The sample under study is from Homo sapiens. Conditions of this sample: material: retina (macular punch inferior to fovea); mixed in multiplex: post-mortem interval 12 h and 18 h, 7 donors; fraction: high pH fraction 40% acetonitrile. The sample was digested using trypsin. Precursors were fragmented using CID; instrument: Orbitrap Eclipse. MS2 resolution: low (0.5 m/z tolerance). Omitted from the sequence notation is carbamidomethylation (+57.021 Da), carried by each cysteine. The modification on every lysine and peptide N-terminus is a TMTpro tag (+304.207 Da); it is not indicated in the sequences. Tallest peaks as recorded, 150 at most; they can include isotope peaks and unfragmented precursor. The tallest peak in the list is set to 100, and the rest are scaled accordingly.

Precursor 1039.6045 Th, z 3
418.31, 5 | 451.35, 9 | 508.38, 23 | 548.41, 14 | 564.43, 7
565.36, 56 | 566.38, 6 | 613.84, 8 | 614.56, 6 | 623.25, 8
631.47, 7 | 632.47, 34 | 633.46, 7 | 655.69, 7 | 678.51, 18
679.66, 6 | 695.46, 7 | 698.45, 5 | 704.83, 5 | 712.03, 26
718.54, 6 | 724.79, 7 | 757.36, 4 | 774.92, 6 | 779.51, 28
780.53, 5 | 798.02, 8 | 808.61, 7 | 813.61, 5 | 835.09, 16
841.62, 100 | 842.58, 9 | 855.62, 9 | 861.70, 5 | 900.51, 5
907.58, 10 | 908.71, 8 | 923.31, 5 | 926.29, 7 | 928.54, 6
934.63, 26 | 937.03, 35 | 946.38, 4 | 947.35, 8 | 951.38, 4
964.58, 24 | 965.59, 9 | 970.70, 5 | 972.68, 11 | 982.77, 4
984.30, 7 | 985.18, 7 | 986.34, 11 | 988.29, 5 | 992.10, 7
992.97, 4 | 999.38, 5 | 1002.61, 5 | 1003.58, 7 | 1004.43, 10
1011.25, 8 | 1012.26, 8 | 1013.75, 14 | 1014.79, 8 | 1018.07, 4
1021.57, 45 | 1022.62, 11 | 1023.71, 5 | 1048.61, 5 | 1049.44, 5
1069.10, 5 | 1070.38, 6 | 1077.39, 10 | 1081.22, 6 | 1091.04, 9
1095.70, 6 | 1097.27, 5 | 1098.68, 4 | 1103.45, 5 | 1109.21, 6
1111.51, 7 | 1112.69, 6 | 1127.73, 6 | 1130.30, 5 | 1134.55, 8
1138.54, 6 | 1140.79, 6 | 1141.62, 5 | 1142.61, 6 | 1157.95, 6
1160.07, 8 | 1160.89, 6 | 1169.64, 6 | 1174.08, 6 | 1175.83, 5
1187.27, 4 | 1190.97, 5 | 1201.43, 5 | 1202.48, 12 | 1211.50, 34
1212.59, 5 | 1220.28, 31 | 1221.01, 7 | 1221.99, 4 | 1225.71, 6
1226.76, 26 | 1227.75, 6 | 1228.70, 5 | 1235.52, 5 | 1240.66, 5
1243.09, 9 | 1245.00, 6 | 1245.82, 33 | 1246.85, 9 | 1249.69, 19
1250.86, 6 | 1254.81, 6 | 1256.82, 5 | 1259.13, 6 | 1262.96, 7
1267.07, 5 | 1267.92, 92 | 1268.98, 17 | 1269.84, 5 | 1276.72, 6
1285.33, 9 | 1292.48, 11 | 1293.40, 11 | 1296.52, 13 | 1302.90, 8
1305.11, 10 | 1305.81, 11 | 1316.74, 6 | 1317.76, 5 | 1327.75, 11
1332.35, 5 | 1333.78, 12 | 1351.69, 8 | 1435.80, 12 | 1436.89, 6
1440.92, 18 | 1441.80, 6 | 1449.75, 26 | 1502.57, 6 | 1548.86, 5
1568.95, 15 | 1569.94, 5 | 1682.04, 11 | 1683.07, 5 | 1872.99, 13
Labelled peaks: 451.35 (y_1 +K) | 508.38 (y_2 +G) | 565.36 (y_3 +G) | 678.51 (y_4 +I) | 779.51 (y_5 +T) | 907.58 (y_6 +Q) | 964.58 (y_7 +G) | 1021.57 (y_8 +G) | 1249.69 (y_10 +DI) | 1435.80 (y_11 +W) | 1548.86 (y_12 +I) | 774.92 (y_12²⁺) | 1109.21 (y_18²⁺) | 1243.09 (y_21²⁺ +PGN) | 418.31 (b_1 +I) | 632.47 (b_3 +TL) | 900.51 (b_6 +PGN) | 1013.75 (b_7 +L) | 1127.73 (b_8 +N) | 1226.76 (b_9 +V) | 1327.75 (b_10 +T) | 1440.92 (b_11 +L) | 1568.95 (b_12 +Q) | 1682.04 (b_13 +I) | 841.62 (b_13²⁺) | 934.63 (b_14²⁺ +W) | 992.10 (b_15²⁺ +D) | 1048.61 (b_16²⁺ +I) | 1077.39 (b_17²⁺ +G) | 1169.64 (b_19²⁺ +GQ) | 1220.28 (b_20²⁺ +T) | 1276.72 (b_21²⁺ +I) | 1305.11 (b_22²⁺ +G) | 1333.78 (b_23²⁺ +G) | 548.41 (y_3-NH3) | 1003.58 (y_8-H2O) | 937.03 (y_15-H2O²⁺) | 1211.50 (b_20-H2O²⁺) | 1267.92 (b_21-H2O²⁺) | 1296.52 (b_22-H2O²⁺) | 566.38 (y_3+i) | 633.46 (b_3+i) | 679.66 (y_4+i) | 780.53 (y_5+i) | 965.59 (y_7+i) | 1014.79 (b_7+i) | 1022.62 (y_8+i) | 1227.75 (b_9+i) | 1250.86 (y_10+i) | 1436.89 (y_11+i) | 1441.80 (b_11+i) | 1569.94 (b_12+i) | 1683.07 (b_13+i)
Best match: ITLPGNLNVTLQIWDIGGQTIGGK - 0.99
Modifications: only the fixed ones; Theoretical neutral mass: 3115.7891 Da; Mass error: +0.8 ppm; Explained intensity: 56%; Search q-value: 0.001; Protein match: Ras-related protein Rab-28 (RAB28, P51157); Organism: Homo sapiens